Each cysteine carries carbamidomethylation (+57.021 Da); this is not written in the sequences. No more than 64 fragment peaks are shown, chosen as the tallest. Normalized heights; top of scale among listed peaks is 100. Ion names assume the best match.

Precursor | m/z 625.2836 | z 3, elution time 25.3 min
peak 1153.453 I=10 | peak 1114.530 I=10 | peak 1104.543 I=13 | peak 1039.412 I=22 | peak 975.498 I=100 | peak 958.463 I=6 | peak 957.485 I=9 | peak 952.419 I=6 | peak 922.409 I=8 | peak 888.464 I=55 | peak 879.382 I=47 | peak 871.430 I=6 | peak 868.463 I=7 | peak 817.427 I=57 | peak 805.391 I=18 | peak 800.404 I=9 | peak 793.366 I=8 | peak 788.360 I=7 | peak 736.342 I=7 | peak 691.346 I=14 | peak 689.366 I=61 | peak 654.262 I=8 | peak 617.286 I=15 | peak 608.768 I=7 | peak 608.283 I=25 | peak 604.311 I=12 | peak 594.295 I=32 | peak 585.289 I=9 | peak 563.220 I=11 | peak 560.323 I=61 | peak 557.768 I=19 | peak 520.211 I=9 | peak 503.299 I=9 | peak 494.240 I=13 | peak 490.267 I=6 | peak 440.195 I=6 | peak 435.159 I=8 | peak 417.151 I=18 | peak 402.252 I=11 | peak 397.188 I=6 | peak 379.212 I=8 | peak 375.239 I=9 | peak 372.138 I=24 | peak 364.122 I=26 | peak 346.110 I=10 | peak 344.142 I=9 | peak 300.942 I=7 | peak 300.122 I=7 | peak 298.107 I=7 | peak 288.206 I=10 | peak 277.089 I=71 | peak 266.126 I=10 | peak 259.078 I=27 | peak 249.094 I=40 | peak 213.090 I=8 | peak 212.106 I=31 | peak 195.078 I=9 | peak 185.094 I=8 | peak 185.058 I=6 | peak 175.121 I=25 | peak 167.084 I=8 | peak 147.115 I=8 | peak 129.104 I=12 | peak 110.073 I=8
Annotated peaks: y1+ +R 175.121, y2+ +I 288.206, y3+ +S 375.239, y4+ +D 490.267, y5+ +N 604.311, y6+ +S 691.346, y7+ +N 805.391, y8+ +M[Oxidation] 952.419, b2+ +HQ 266.126, b3+ +L 379.212, b4+ +D 494.240, b5+ +N 608.283, b6+ +Q 736.342, b7+ +G 793.366, b7++ 397.188, b8+ +E 922.409, y7-NH3+ 788.360, immonium H 110.073
Top hit: HQLDNQGEM[Oxidation]NSNDSIR
Posterior probability: 99%
Other possibilities: none found
Formula: C72H116N26O31S
Monoisotopic mass: 1872.8021 Da
Mass error: +14.3 ppm
Intensity explained: 17%
Bonds covered: 14 of 15
Order not fixed by the main ion series: H1-Q2

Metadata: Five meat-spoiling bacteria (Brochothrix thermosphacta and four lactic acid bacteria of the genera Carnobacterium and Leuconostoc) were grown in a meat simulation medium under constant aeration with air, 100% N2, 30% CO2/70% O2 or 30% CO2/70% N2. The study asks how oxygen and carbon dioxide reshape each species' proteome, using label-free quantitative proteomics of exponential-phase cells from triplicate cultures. Conditions of this sample: material: bacterial cells; medium: meat simulation medium; time: exponential growth phase. Proteins were digested with trypsin. Fragmentation: HCD; instrument: Q Exactive HF-X.